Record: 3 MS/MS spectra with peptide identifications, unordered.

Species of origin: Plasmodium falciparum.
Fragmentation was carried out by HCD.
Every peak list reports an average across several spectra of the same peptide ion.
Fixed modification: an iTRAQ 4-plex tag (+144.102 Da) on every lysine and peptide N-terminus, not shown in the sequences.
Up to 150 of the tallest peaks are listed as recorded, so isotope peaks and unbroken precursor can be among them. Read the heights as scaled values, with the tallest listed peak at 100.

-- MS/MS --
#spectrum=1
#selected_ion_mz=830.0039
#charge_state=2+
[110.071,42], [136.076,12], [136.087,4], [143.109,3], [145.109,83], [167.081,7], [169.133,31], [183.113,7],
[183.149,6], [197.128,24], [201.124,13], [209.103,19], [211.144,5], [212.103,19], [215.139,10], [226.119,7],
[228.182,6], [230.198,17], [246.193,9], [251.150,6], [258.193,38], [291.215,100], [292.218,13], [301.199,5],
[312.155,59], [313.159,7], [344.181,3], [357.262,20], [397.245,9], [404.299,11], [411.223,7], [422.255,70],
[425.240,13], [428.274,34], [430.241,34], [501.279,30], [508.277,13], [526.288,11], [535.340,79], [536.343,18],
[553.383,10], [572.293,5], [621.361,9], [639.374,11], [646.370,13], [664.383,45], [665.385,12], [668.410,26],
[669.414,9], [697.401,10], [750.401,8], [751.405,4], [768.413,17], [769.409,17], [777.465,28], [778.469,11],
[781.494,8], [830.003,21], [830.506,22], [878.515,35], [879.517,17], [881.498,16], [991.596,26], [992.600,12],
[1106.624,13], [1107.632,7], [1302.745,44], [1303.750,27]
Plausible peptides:
1. IVPVDITLELMK (secure, 99%)
Mods: only the fixed ones; Monoisotopic mass: 1657.9932 Da; Intensity explained: 72%; Bonds covered: 10 of 11
Explained peaks: intact tag = 145.109; int VP-28 = 169.133; int VP = 197.128; int IT = 215.139; a(1) = 230.198; b(1) = 258.193; y(1) = 291.215; y(1)+i = 292.218; int PVD = 312.155; int PVD+i = 313.159; int TLE = 344.181; b(2) = 357.262; int VPVD = 411.223; y(2) = 422.255; int PVDI = 425.240; int PVDIT = 526.288; y(3) = 535.340; y(3)+i = 536.343; b(4) = 553.383; int PVDITL = 639.374; y(4)-18 = 646.370; y(4) = 664.383; y(4)+i = 665.385; b(5) = 668.410; b(5)+i = 669.414; y(5) = 777.465; y(5)+i = 778.469; b(6) = 781.494; precursor(2+) = 830.003; precursor(2+)+i = 830.506; y(6) = 878.515; y(6)+i = 879.517; y(7) = 991.596; y(7)+i = 992.600; y(8) = 1106.624; y(8)+i = 1107.632; y(10) = 1302.745; y(10)+i = 1303.750

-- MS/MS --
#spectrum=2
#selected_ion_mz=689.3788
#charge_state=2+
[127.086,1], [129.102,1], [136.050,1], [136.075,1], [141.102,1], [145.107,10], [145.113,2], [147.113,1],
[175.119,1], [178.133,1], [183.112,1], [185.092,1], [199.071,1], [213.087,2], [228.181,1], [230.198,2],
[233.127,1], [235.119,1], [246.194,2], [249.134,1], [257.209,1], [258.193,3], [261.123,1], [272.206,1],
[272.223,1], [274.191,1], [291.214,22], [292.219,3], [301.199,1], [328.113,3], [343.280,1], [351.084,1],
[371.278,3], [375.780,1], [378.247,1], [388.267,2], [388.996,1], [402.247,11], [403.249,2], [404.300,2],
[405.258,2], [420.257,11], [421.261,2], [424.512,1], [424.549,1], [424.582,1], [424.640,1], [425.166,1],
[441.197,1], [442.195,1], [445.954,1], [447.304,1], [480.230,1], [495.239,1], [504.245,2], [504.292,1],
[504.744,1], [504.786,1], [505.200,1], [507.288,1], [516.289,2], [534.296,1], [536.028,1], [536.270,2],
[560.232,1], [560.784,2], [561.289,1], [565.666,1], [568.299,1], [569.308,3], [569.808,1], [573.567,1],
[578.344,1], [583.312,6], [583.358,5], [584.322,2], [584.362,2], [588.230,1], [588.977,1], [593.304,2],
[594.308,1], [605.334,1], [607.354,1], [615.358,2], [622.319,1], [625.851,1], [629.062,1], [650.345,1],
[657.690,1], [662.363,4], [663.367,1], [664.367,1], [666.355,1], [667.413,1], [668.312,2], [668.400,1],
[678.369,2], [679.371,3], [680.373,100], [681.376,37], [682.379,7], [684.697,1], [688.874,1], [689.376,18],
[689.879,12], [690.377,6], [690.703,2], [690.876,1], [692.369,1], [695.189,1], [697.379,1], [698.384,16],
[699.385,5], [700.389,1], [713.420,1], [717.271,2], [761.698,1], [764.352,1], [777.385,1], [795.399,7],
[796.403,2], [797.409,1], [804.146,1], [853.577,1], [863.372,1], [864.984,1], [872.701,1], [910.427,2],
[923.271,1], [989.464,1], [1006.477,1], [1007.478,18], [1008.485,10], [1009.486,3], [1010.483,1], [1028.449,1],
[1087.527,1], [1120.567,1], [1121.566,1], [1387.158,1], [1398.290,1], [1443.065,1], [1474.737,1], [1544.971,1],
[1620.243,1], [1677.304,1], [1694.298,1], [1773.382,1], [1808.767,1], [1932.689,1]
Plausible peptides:
1. LLPDDPYEK (secure, 99%)
Mods: only the fixed ones; Monoisotopic mass: 1376.7431 Da; Intensity explained: 79%; Bonds covered: 7 of 8
Explained peaks: immonium Y = 136.075; intact tag = 145.107; int PD-28 = 185.092; int PD = 213.087; a(1) = 230.198; int PY-28 = 233.127; b(1) = 258.193; int PY = 261.123; y(1)-17 = 274.191; y(1) = 291.214; y(1)+i = 292.219; int PDD = 328.113; a(2) = 343.280; b(2) = 371.278; y(2)-18 = 402.247; y(2)-18+i = 403.249; y(2) = 420.257; y(2)+i = 421.261; int PDDP = 425.166; int LPDD = 441.197; int LPDD+i = 442.195; y(7)-18(2+) = 495.239; y(7)(2+) = 504.245; y(7)(2+)+i = 504.744; int DPYE = 505.200; y(8)(2+) = 560.784; y(8)(2+)+i = 561.289; b(4) = 583.358; b(4)+i = 584.362; int PDDPY = 588.230; y(4)-18 = 662.363; y(4)-18+i = 663.367; y(4)-18+2i = 664.367; y(4) = 680.373; y(4)+i = 681.376; y(4)+2i = 682.379; precursor(2+) = 689.376; precursor(2+)+i = 689.879; precursor(2+)+2i = 690.377; precursor(2+)+3i = 690.876; b(5) = 698.384; b(5)+i = 699.385; b(5)+2i = 700.389; int PDDPYE = 717.271; y(5)-18 = 777.385; y(5) = 795.399; y(5)+i = 796.403; y(5)+2i = 797.409; y(6) = 910.427; y(7)-18 = 989.464; y(7) = 1007.478; y(7)+i = 1008.485; y(7)+2i = 1009.486; y(7)+3i = 1010.483; y(8) = 1120.567; y(8)+i = 1121.566

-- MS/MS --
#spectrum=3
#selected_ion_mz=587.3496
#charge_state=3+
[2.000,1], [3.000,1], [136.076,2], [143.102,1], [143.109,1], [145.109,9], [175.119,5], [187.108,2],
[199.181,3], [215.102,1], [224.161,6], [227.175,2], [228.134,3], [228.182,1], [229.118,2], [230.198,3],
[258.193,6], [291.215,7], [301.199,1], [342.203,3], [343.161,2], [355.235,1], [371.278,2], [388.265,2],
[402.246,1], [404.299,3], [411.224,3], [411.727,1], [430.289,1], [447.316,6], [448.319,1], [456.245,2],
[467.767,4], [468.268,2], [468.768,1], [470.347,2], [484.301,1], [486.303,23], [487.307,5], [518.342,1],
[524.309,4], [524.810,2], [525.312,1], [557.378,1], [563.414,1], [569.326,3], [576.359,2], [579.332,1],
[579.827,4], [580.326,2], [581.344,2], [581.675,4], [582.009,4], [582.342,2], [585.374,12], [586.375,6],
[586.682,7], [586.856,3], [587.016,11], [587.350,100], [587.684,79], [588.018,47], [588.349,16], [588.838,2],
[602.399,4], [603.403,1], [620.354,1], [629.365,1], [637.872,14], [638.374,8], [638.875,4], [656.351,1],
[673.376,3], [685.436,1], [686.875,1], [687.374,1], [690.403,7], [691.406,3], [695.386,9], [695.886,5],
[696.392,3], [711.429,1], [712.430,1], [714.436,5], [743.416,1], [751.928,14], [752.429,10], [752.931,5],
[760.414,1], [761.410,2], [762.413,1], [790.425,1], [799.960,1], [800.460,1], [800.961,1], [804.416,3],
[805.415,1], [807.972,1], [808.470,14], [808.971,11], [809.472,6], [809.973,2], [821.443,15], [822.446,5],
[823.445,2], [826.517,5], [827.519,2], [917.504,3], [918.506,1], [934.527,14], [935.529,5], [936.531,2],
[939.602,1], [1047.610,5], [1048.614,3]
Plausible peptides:
1. IIDVQILMNEKR (secure, 99%)
Mods: only the fixed ones; Monoisotopic mass: 1759.0270 Da; Intensity explained: 84%; Bonds covered: 11 of 11
Explained peaks: intact tag = 145.109; y(1) = 175.119; int DV-28 = 187.108; int IL-28 = 199.181; int DV = 215.102; y(2)(2+) = 224.161; int IL = 227.175; int VQ = 228.134; int ID = 229.118; a(1) = 230.198; b(1) = 258.193; int DVQ = 343.161; int QIL = 355.235; b(2) = 371.278; int EK = 402.246; y(5)(2+) = 411.224; y(5)(2+)+i = 411.727; y(2)-17 = 430.289; y(2) = 447.316; y(2)+i = 448.319; int IDVQ = 456.245; y(6)(2+) = 467.767; y(6)(2+)+i = 468.268; y(6)(2+)+2i = 468.768; b(3) = 486.303; b(3)+i = 487.307; y(7)(2+) = 524.309; y(7)(2+)+i = 524.810; y(7)(2+)+2i = 525.312; a(4) = 557.378; y(3) = 576.359; y(8)-18(2+) = 579.332; y(8)-17(2+) = 579.827; y(8)-17(2+)+i = 580.326; precursor-18(3+) = 581.344; precursor-17(3+) = 581.675; precursor-17(3+)+i = 582.009; precursor-17(3+)+2i = 582.342; b(4) = 585.374; b(4)+i = 586.375; precursor(3+) = 587.350; precursor(3+)+i = 587.684; precursor(3+)+2i = 588.018; precursor(3+)+3i = 588.349; y(9)-17(2+) = 629.365; y(9)(2+) = 637.872; y(9)(2+)+i = 638.374; y(9)(2+)+2i = 638.875; y(4)-17 = 673.376; y(10)-17(2+) = 686.875; y(10)-17(2+)+i = 687.374; y(4) = 690.403; y(4)+i = 691.406; y(10)(2+) = 695.386; y(10)(2+)+i = 695.886; y(10)(2+)+2i = 696.392; y(11)-17(2+) = 743.416; y(11)(2+) = 751.928; y(11)(2+)+i = 752.429; y(11)(2+)+2i = 752.931; y(5)-17 = 804.416; y(5)-17+i = 805.415; y(5) = 821.443; y(5)+i = 822.446; y(5)+2i = 823.445; b(6) = 826.517; b(6)+i = 827.519; y(6)-17 = 917.504; y(6)-17+i = 918.506; y(6) = 934.527; y(6)+i = 935.529; y(6)+2i = 936.531; b(7) = 939.602; y(7) = 1047.610; y(7)+i = 1048.614